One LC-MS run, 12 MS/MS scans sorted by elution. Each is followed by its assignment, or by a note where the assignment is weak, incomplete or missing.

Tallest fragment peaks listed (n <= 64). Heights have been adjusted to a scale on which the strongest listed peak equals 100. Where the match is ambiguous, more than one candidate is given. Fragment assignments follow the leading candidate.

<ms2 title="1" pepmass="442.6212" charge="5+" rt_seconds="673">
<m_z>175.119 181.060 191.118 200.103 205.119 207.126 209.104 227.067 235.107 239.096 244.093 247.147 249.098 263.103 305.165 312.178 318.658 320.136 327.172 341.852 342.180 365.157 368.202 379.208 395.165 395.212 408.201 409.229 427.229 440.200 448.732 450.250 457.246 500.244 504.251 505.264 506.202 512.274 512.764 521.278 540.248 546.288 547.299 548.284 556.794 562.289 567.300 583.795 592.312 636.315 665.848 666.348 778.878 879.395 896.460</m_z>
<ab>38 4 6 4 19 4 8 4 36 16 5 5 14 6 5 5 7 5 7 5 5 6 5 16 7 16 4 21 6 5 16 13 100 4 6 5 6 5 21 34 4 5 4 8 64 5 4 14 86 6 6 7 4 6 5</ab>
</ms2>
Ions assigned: y1 (175.12), int(AQ) (200.10), y3^2+ (205.12), int(HA) (209.10), int(DF-CO) (235.11), int(DQ) (244.09), int(DF) (263.10), y7^3+ (305.17), y2 (312.18), b6^2+ (318.66), int(PNR) (368.20), b3 (379.21), int(HAAD) (395.17), y10^3+ (395.21), int(QHAA) (408.20), y3 (409.23), b8^2+ (440.20), y7-NH3^2+ (448.73), b4 (450.25), y7^2+ (457.25), b5-NH3 (504.25), int(PNRH) (505.26), y8-NH3^2+ (512.76), b5 (521.28), b10-H2O^2+ (540.25), y4 (546.29), y9-NH3^2+ (548.28), y9^2+ (556.79), y10-NH3^2+ (583.80), y10^2+ (592.31), b6 (636.32), y11^2+ (665.85), y11^2+ 13C (666.35), y13-NH3^2+ (778.88), b8 (879.40), y7-NH3 (896.46)
Assignment: LQHAADQDFAAQPNRHPHR (near certain, 99%)
Precursor mass error: +0.5 ppm
Residues whose order the peaks leave open: L1-H3, Q7-D8, A11-Q12, P13-R15

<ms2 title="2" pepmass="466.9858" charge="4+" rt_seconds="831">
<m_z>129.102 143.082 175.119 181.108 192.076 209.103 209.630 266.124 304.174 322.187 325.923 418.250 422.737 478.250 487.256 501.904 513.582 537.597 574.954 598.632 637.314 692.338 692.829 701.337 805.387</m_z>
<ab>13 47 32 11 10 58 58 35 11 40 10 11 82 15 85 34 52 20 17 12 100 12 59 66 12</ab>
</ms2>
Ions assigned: b2 (143.08), y1 (175.12), int(AH-CO) (181.11), int(AH) (209.10), y3^2+ (209.63), int(HQ) (266.12), int(LAH) (322.19), y3 (418.25), y7^2+ (422.74), y8-H2O^2+ (478.25), y8^2+ (487.26), y14^3+ (513.58), y16^3+ (574.95), y17^3+ (598.63), y12^2+ (637.31), y13-H2O^2+ (692.34), y13-NH3^2+ (692.83), y13^2+ (701.34), y15^2+ (805.39)
Assignment: AALAHQGGADEPLTDSRR (near certain, 99%)
Precursor mass error: -2.5 ppm
Residues whose order the peaks leave open: G7-D10, P12-D15, S16-R17

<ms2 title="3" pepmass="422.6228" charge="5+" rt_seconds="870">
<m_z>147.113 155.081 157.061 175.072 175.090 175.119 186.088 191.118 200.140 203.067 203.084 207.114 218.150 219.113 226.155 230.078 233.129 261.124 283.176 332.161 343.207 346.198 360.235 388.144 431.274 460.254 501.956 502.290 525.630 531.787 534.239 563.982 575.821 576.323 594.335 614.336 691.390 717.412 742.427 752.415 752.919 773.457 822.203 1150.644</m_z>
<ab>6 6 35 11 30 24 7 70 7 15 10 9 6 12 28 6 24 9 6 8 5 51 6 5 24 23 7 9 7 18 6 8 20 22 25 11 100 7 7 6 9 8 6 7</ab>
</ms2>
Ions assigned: int(GP) (155.08), int(SD-CO) (175.07), y1 (175.12), int(NA) (186.09), a2 (191.12), int(AK) (200.14), int(SD) (203.07), b2 (219.11), int(PK) (226.16), int(DN) (230.08), int(PY-CO) (233.13), int(PY) (261.12), int(GPK) (283.18), int(PYA) (332.16), y3-NH3 (343.21), y6^2+ (346.20), y3 (360.24), int(SDNA) (388.14), y4 (431.27), int(KPYA) (460.25), y14^3+ (501.96), y14^3+ 13C (502.29), y15^3+ (525.63), y10^2+ (575.82), y10^2+ 13C (576.32), y5 (594.34), y6 (691.39), y10 (1150.64)
Assignment: AFSDNAAGPKPYAKPYAGKR (very likely, 90%)
Precursor mass error: -1.3 ppm
Residues whose order the peaks leave open: A1-F2, S3-N5, A7-K10, P11-K14, G18-K19

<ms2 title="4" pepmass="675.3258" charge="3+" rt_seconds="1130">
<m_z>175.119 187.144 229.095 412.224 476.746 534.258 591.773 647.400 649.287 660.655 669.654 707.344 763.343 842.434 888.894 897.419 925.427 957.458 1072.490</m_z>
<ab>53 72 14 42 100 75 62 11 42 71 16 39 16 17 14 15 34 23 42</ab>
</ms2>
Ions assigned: y1 (175.12), a2 (187.14), y6^2+ (412.22), y7^2+ (476.75), y8^2+ (534.26), y9^2+ (591.77), y10^2+ (649.29), precursor-NH3^3+ (669.65), y5-NH3 (707.34), y12^2+ (763.34), b7 (842.43), b15^2+ (925.43), b8 (957.46), b9 (1072.49)
Assignment: TIQRIDDDDEVYRTER (very likely, 90%)
Precursor mass error: -2.5 ppm
Residues whose order the peaks leave open: T1-R4, I5-D6, V11-E15

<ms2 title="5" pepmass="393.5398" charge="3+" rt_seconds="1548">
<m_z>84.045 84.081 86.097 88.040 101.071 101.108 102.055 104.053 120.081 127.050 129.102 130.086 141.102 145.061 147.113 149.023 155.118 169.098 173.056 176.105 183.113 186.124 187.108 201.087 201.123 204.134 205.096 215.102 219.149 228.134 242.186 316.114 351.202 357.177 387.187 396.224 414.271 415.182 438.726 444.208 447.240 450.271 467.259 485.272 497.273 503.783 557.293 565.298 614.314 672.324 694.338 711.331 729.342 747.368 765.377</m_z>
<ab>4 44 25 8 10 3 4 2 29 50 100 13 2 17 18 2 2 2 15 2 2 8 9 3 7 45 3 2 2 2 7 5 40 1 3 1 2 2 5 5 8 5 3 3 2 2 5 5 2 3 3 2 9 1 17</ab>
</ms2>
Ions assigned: imm(E-H2O) (84.05), imm(K-NH3) (84.08), imm(L/I) (86.10), imm(D) (88.04), imm(K) (101.11), imm(E) (102.06), imm(F) (120.08), y1-H2O (129.10), y1-NH3 (130.09), a2 (145.06), y1 (147.11), b2 (173.06), y3^2+ (176.11), y2-H2O (186.12), y2-NH3 (187.11), int(AE) (201.09), y2 (204.13), int(FG) (205.10), int(DV) (215.10), int(LK) (242.19), int(AED) (316.11), y3 (351.20), b4-H2O (396.22), int(AEDV) (415.18), y8-NH3^2+ (438.73), int(KAED) (444.21), y8^2+ (447.24), y4 (450.27), b5-H2O (467.26), b5 (485.27), y9^2+ (503.78), y5 (565.30), b6 (614.31), y6 (694.34), b7-H2O (711.33), b7 (729.34), y7-H2O (747.37), y7 (765.38)
Assignment: GDLKAEDVFGK (near certain, 99%)
Precursor mass error: -0.3 ppm
Residues whose order the peaks leave open: G1-D2

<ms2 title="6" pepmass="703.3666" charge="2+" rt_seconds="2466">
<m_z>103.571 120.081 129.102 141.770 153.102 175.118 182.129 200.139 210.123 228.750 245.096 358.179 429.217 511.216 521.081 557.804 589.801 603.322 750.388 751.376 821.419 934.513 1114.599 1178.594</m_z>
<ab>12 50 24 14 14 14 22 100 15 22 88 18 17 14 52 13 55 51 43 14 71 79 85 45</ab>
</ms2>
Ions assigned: imm(F) (120.08), y1 (175.12), a2 (200.14), b2-H2O (210.12), int(PM[Oxidation]) (245.10), int(PM[Oxidation]I) (358.18), int(PM[Oxidation]IA) (429.22), y12-CH4SO^2+ (557.80), y12^2+ (589.80), y7 (603.32), y8 (750.39), y9 (821.42), y10 (934.51), y12-CH4SO (1114.60), y12 (1178.59)
Assignment: QVPM[Oxidation]IAFTAAGGAR (very likely, 90%)
Precursor mass error: +0.2 ppm
Residues whose order the peaks leave open: Q1-V2, P3-M4, T8-A13

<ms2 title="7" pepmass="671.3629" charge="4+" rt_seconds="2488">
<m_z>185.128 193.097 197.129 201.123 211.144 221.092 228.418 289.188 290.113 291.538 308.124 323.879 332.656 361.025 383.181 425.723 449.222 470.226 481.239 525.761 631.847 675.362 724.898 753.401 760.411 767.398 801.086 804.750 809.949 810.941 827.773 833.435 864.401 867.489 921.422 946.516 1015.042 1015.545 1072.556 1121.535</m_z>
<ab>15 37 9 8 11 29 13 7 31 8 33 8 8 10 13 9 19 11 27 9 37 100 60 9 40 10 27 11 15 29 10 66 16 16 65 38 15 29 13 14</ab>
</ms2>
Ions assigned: b2 (185.13), int(IP) (211.14), int(PTGVD) (470.23), y11^2+ (631.85), y12^2+ (675.36), y13^2+ (724.90), y14^2+ (760.41), y22^3+ (767.40), y23^3+ (801.09), y15^2+ (810.94), y24^3+ (833.44), y16^2+ (867.49), y18^2+ (946.52), y19^2+ (1015.04), y19^2+ 13C (1015.55), y20^2+ (1072.56)
Assignment: AIPTGVDHGTITAVSGGRPYEITTLR (very likely, 90%)
Precursor mass error: +3.3 ppm
Residues whose order the peaks leave open: A1-I2, G5-V6, G9-T10, G16-R26

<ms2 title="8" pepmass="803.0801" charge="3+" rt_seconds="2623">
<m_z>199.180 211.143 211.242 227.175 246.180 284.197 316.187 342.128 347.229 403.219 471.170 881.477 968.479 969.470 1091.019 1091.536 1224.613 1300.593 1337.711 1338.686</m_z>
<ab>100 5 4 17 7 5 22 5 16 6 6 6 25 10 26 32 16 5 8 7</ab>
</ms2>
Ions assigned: a2 (199.18), b2 (227.18), y2 (246.18), b3 (284.20), y6^2+ (316.19), int(PDE) (342.13), y3 (347.23), int(PDEE) (471.17), y8 (881.48), y17^2+ (968.48), y20^2+ (1091.02), y11 (1224.61), y12 (1337.71)
Assignment: LIGSTPDEEKLDLDYSNAVTVK (very likely, 90%)
Precursor mass error: +0.8 ppm
Residues whose order the peaks leave open: S4-T5, P6-K10, D12-D14, Y15-S16, N17-V19, V21-K22

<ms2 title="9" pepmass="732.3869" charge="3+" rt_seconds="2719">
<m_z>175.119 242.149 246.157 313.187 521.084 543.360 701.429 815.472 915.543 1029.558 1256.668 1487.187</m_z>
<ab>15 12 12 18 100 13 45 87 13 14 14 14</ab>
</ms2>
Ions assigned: y1 (175.12), b2 (242.15), y2 (246.16), b3 (313.19), y5 (543.36), y7 (701.43), y8 (815.47), y10 (1029.56)
Assignment: QLALGGGGAASGPEDVNGTALIAR (very likely, 90%)
Precursor mass error: +2.1 ppm
Residues whose order the peaks leave open: Q1-L2, L4-E14, D15-V16, G18-T19, A20-I22

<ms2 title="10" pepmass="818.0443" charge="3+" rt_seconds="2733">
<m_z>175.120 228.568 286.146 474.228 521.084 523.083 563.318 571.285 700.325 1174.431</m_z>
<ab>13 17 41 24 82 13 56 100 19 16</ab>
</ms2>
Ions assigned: y1 (175.12), y5^2+ (286.15), y4 (474.23), int(PPPSAL) (563.32), y5 (571.29), y6 (700.33), y10 (1174.43)
Assignment: AAPPPSALPTVEFDDEDEPPSDR (toss-up, 60%)

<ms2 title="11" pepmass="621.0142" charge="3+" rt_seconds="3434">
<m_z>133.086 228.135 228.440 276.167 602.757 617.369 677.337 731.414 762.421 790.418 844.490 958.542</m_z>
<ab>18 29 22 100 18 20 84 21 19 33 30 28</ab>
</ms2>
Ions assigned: int(LN) (228.14), y2 (276.17), y5 (617.37), b6 (677.34), y6 (731.41), b7 (790.42), y7 (844.49), y8 (958.54)
Assignment: RATYGQLLNLNLLDTR (very likely, 90%)
Precursor mass error: -0.5 ppm
Residues whose order the peaks leave open: R1-Q6, L12-D14, T15-R16

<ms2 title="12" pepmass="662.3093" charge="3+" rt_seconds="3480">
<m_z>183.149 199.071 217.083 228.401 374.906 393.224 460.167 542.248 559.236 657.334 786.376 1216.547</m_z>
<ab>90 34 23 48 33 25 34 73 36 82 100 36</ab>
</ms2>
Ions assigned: b2-H2O (199.07), b2 (217.08), y3 (393.22), b4 (460.17), int(PLSED) (542.25), b5 (559.24), y5 (657.33), y6 (786.38), y10 (1216.55)
Assignment: DTENVPLSEDVETYFAR (very likely, 90%)
Precursor mass error: -0.0 ppm
Residues whose order the peaks leave open: D1-T2, E3-N4, P6-L7, S8-V11, T13-Y14, F15-R17

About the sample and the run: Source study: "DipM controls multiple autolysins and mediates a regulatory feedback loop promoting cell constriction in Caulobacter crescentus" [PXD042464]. Species of origin: Caulobacter vibrioides. Recorded for this sample: strain: NA1000 derivative; material: cells; extract: anti-FLAG co-immunoprecipitation after formaldehyde crosslinking. Enzyme: trypsin. The measurements used Q Exactive Plus as the mass spectrometer and HCD for fragmentation.